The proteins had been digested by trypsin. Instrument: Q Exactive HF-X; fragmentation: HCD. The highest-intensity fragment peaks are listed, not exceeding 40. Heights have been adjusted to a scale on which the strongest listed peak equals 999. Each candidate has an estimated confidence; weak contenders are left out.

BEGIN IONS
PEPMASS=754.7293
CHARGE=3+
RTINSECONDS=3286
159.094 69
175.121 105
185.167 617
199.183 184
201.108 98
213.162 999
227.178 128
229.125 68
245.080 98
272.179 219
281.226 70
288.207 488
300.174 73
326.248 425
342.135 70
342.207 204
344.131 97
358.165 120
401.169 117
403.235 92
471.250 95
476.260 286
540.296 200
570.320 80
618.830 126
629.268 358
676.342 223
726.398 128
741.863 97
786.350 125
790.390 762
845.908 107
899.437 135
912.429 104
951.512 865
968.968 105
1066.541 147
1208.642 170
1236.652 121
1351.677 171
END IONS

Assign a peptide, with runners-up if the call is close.
* LVILDEPMN(deam)GLDPQSVHDLR (99%)

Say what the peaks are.
b2 at 213.162, y8 at 951.512, y14²⁺ at 790.390, a2 at 185.167, y2 at 288.207, b3 at 326.248, PMN(deam)GLD internal at 629.268, y8²⁺ at 476.260, y12²⁺ at 676.342, ILD internal at 342.207, y4 at 540.296, IL-CO internal at 199.183, y12 at 1351.677, y9 at 1066.541, y6 at 726.398, IL internal at 227.178, y11²⁺ at 618.830, y11 at 1236.652, LDE internal at 358.165, N(deam)GLD internal at 401.169, y15-H2O²⁺ at 845.908, y1 at 175.121, y17²⁺ at 968.968, y16²⁺ at 912.429, DE internal at 245.080, PMN(deam) internal at 344.131, y13²⁺ at 741.863, ILDE internal at 471.250, y3 at 403.235, DEP internal at 342.135

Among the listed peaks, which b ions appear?
b2 and b3.